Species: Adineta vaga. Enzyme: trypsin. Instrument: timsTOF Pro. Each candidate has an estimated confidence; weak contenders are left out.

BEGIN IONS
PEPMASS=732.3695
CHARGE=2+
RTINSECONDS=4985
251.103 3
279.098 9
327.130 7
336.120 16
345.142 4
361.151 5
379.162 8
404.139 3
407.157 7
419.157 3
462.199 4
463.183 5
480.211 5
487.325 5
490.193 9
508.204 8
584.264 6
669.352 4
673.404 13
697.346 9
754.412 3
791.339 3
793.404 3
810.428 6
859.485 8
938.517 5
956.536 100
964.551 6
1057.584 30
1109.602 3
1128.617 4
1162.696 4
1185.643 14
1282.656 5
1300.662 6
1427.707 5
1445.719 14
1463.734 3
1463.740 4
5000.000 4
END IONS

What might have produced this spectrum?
{"YDGATPWWNLLK": "confident"}

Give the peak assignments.
- a2, 251.10
- b2, 279.10
- b3, 336.12
- internal DGAT, 345.14
- a4, 379.16
- b4, 407.16
- a5, 480.21
- y4, 487.33
- b5-H2O, 490.19
- b5, 508.20
- internal PWWN, 584.26
- y5, 673.40
- internal PWWNL, 697.35
- b7, 791.34
- internal PWWNLL, 810.43
- y6, 859.49
- y7, 956.54
- y8, 1057.58
- y9, 1128.62
- y10, 1185.64
- y11-H2O, 1282.66
- y11, 1300.66
- prec, 1463.73

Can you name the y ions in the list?
y4, y5, y6, y7, y8, y9, y10 and y11.

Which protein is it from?
2-hydroxyacyl-CoA lyase (XAT740_LOCUS14372, A0A814IC99, Adineta ricciae), residues 349 to 360; the same sequence is also encoded elsewhere (other genes: 1).

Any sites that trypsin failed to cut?
It has none.